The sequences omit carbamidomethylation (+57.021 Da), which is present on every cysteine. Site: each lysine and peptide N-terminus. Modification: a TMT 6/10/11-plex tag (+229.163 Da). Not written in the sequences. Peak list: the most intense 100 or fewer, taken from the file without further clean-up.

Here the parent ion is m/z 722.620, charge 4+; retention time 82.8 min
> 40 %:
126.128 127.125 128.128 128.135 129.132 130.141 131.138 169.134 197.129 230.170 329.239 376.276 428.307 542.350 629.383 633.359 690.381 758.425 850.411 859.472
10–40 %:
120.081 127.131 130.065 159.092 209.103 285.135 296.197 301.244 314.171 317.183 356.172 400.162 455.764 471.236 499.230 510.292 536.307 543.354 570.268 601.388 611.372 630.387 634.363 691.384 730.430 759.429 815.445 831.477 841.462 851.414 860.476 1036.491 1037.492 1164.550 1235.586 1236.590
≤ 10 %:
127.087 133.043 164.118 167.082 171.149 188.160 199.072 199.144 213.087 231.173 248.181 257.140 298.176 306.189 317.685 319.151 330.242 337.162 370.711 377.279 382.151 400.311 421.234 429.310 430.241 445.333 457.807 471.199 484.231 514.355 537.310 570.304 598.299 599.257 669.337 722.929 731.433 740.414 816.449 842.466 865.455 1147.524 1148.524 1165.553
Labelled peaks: immonium F (120.081); reporter ion (126.128); reporter ion (127.125); reporter ion (127.131); reporter ion (128.128); reporter ion (128.135); reporter ion (129.132); reporter ion (130.141); reporter ion (131.138); immonium C(cam) (133.043); immonium W (159.092); internal-PV-CO (169.134); internal-VV-CO (171.149); internal-PV (197.129); internal-VV (199.144); internal-HA (209.103); tag ion (230.170); tag ion isotope (231.173); internal-FH-CO (257.140); internal-FH (285.135); internal-PVV (296.197); internal-TPV (298.176); a1 (301.244); internal-VVD (314.171); y3^2 (317.183); y3^2 isotope (317.685); b1 (329.239); b1 isotope (330.242); internal-HAQ (337.162); internal-FHA (356.172); y1 (376.276); y1 isotope (377.279); internal-DFH (400.162); a2 (400.311); b2 (428.307); b2 isotope (429.310); internal-DFHA (471.199); internal-FHAQ (484.231); internal-VDFH (499.230); internal-PVVVD (510.292); a3 (514.355); y2 (536.307); y2 isotope (537.310); b3 (542.350); b3 isotope (543.354); a4 (601.388); b4-H2O (611.372); b4 (629.383); b4 isotope (630.387); y3 (633.359); y3 isotope (634.363); y4 (690.381); y4 isotope (691.384); a5 (730.430); a5 isotope (731.433); b5-H2O (740.414); b5 (758.425); b5 isotope (759.429); a6 (831.477); b6-H2O (841.462); b6-H2O isotope (842.466); y5 (850.411); y5 isotope (851.414); b6 (859.472); b6 isotope (860.476); y6 (1036.491); y6 isotope (1037.492); y7-NH3 (1147.524); y7-NH3 isotope (1148.524); y7 (1164.550); y7 isotope (1165.553); y8 (1235.586); y8 isotope (1236.590)
Peptide: VVNSETPVVVDFHAQWCGPCK - 0.99
Modified residues: only the fixed ones | Formula: C123[13C]8H201N31[15N]2O36S2 | Theoretical neutral mass: 2886.4563 Da | Explained intensity: 90% | Cleavages seen: 14 of 20 | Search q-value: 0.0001 | Protein match: Thioredoxin, mitochondrial (Txn2, P97493) | Location: 74-94

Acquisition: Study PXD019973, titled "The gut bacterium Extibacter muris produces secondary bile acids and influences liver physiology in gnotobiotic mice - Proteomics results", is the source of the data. The biological source of the sample is Mus musculus. Sample conditions: material: liver. Protease: trypsin. Mass spectrometer: Q Exactive HF.